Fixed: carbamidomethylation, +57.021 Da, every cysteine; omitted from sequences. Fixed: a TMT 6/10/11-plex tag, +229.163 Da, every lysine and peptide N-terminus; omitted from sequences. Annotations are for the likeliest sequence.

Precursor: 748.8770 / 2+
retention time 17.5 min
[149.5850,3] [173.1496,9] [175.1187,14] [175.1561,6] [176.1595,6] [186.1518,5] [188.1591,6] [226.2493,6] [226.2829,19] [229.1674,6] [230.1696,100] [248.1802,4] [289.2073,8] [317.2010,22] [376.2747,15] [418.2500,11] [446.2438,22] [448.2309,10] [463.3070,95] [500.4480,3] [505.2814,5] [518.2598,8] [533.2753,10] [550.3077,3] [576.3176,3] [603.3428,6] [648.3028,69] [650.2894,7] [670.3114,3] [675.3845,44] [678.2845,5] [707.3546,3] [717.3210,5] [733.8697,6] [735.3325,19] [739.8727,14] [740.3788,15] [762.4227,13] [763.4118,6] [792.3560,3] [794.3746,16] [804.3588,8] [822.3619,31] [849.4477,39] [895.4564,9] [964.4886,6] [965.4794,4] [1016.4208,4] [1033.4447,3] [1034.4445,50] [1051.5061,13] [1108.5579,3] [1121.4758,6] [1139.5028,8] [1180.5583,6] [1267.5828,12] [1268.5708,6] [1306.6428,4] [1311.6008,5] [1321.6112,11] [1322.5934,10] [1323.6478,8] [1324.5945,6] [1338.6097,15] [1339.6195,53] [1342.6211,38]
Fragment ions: 376.27 -> y1 +K; 463.31 -> y2 +S; 675.38 -> y4 +PD; 762.42 -> y5 +S; 849.45 -> y6 +S; 1051.51 -> y8 +SD; 1180.56 -> y9 +E; 317.20 -> b1 +S; 446.24 -> b2 +E; 533.28 -> b3 +S; 648.30 -> b4 +D; 735.33 -> b5 +S; 822.36 -> b6 +S; 1034.44 -> b8 +PD; 1121.48 -> b9 +S; 717.32 -> b5-H2O; 804.36 -> b6-H2O; 289.21 -> a1; 418.25 -> a2; 505.28 -> a3; 794.37 -> a6; 739.87 -> precursor-H2O++; 230.17 -> whole tag; 740.38 -> precursor-H2O++ isotope
Call: SESDSSPDSK (near certain, 99%)
Modifications: only the fixed ones
Chemical formula: C55[13C]8H103N13[15N]2O26
Theoretical neutral mass: 1495.7408 Da
Precursor mass error: -0.9 ppm
Share of listed intensity explained: 64%
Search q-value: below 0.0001
Protein match: Serine/arginine repetitive matrix protein 2 (SRRM2, Q9UQ35)
Protein positions: 1557-1566
Precursor neutral mass: 1495.739 Da

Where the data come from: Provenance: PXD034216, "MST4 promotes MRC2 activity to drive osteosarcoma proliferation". Sample source (organism): Homo sapiens. Sample conditions: strain: SaOS-2; material: osteosarcoma cells; tmt mix: MST4 overexpression and empty vector control, three replicates each. The proteins had been digested by trypsin. MS/MS on Orbitrap Fusion, fragmentation by HCD.